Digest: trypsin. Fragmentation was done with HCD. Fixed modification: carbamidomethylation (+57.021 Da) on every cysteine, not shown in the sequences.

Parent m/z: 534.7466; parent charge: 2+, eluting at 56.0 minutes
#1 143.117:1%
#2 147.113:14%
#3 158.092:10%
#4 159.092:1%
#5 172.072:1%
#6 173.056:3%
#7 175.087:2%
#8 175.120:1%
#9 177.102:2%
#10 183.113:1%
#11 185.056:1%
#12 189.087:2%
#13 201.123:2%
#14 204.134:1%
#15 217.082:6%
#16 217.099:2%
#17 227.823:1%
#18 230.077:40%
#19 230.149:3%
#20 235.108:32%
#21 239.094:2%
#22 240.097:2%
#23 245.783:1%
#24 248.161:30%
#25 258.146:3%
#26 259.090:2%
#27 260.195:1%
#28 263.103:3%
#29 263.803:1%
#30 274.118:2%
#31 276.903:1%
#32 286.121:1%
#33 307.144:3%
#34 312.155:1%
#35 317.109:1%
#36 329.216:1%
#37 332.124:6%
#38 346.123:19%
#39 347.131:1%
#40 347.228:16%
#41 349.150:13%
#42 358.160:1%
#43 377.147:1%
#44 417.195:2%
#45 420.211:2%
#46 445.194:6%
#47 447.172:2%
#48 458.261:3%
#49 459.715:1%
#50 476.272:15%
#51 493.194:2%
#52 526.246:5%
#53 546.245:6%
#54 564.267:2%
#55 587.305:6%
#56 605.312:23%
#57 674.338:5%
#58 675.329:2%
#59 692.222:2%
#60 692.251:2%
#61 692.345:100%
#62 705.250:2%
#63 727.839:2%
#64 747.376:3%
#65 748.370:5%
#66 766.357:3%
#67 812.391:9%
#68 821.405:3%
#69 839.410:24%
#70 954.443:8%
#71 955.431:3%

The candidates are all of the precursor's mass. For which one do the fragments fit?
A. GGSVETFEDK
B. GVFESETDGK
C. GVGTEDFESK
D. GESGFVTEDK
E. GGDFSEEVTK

Option E.

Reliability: 0.99
Ion assignments: {"y1": 147.113, "int(GD)": 173.056, "int(VT-H2O)": 183.113, "int(SE-CO)": 189.087, "int(VT)": 201.123, "int(SE)": 217.082, "int(FS-H2O)": 217.099, "b3": 230.077, "y2-H2O": 230.149, "int(FS)": 235.108, "y2": 248.161, "int(EE)": 259.090, "int(DF)": 263.103, "y3-H2O": 329.216, "int(SEE)": 346.123, "y3": 347.228, "a4": 349.150, "int(EEV)": 358.160, "b4": 377.147, "y7(2+)": 420.211, "int(SEEV)": 445.194, "y4-H2O": 458.261, "y4": 476.272, "int(FSEE)": 493.194, "y5-H2O": 587.305, "y5": 605.312, "y6-H2O": 674.338, "y6": 692.345, "y7-H2O": 821.405, "y7": 839.410, "y8": 954.443}